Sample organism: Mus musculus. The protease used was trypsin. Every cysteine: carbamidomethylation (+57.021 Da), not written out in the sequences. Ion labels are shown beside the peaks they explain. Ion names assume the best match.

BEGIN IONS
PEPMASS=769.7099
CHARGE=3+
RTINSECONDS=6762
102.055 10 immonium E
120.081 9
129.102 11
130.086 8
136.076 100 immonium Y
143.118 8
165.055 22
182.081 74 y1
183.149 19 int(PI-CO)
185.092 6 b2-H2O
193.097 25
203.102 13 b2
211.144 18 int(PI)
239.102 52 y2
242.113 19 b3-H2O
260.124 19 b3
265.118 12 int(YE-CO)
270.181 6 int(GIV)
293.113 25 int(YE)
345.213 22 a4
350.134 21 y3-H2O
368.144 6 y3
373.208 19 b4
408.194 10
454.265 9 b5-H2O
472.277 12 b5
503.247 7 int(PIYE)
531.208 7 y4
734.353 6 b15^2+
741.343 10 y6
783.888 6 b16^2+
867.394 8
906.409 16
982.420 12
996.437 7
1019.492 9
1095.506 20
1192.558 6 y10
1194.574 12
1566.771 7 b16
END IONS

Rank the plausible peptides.
TTGIVLDSGDGVTHNVPIYEGY [99%]

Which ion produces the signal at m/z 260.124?
The signal at m/z 260.124 corresponds to b3, namely the first 3 residues (TTG), charge 1+.